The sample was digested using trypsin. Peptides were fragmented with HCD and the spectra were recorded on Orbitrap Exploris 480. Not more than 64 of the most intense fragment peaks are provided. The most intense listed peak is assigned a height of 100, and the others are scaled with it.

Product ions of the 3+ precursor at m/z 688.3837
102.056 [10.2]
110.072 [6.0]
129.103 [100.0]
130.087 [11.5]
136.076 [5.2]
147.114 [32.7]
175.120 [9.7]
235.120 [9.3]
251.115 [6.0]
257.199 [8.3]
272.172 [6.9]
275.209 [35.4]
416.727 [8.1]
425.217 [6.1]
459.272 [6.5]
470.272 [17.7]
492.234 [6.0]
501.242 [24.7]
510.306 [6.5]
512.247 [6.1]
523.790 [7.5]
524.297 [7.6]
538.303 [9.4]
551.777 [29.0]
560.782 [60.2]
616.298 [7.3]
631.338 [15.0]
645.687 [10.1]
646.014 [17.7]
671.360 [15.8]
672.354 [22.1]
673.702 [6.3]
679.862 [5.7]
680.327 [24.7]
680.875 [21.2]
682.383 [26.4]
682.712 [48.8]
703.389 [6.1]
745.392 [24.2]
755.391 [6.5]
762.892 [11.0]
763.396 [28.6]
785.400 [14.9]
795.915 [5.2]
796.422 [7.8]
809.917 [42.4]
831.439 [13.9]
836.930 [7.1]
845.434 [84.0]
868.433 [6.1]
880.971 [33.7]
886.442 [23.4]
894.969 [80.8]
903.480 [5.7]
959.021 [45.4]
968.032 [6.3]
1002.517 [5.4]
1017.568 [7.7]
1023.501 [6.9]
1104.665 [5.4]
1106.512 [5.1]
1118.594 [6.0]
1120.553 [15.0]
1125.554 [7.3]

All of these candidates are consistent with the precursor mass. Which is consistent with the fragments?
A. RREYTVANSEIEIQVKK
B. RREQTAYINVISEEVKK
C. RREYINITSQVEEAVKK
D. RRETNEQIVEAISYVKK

C
How many b and y ions does each candidate match? 5 for A, 6 for B, 14 for C and 5 for D.

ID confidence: 0.99
Fragment matches: {"y1": 147.114, "y2": 275.209, "y6": 703.389, "y9": 1017.568, "y10": 1118.594, "b6^2": 416.727, "b8^2": 523.790, "b10^2": 631.338, "b11^2": 680.875, "b12^2": 745.392, "b13^2": 809.917, "b14^2": 845.434, "b15^2": 894.969, "b16^2": 959.021, "y1-18": 129.103, "y1-17": 130.087, "y2-18": 257.199, "b11-17^2": 672.354, "b14-17^2": 836.930, "b15-17^2": 886.442, "p-18^3": 682.383, "p-17^3": 682.712, "immonium E": 102.056, "immonium Y": 136.076, "b8^2 iso1": 524.297}